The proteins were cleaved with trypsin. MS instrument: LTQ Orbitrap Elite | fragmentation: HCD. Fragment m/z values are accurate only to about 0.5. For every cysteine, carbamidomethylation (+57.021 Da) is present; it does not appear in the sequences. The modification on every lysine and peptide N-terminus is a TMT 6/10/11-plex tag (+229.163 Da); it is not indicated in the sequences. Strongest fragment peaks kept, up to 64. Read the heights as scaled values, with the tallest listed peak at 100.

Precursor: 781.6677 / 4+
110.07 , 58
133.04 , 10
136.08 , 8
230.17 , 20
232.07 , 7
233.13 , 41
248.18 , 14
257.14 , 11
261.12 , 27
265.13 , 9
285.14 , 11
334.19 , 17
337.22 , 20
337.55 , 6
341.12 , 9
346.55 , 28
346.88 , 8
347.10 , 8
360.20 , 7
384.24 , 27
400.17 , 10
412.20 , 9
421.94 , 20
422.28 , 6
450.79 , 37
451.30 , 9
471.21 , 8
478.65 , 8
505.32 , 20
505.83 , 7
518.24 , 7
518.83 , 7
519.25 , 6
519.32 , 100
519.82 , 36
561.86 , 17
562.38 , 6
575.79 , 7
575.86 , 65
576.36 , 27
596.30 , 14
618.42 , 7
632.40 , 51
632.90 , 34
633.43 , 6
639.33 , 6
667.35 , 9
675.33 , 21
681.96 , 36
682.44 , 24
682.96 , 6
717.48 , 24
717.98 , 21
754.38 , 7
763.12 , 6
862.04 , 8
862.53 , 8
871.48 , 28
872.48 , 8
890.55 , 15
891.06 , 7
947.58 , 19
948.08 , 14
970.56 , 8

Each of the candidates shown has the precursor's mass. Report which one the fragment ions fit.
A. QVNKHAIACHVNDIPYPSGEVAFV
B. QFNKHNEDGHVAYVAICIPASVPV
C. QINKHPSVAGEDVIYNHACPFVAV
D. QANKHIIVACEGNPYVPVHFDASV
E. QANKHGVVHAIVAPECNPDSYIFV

D, i.e. QANKHIIVACEGNPYVPVHFDASV. The counts of b and y ions that match are 1 for A, 4 for B, 9 for C, 17 for D and 5 for E.

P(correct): 99%
Explained peaks: y(6) at 675.33 | y(8) at 871.48 | y(9) at 970.56 | b(4)++ at 450.79 | b(5)++ at 519.32 | b(6)++ at 575.86 | b(8)++ at 681.96 | b(9)++ at 717.48 | b(11)++ at 862.04 | b(12)++ at 890.55 | b(13)++ at 947.58 | b(2)-NH3 at 412.20 | b(7)++ or b(13)+++ at 632.40 | imm H at 110.07 | imm Y at 136.08 | y(8) isotope at 872.48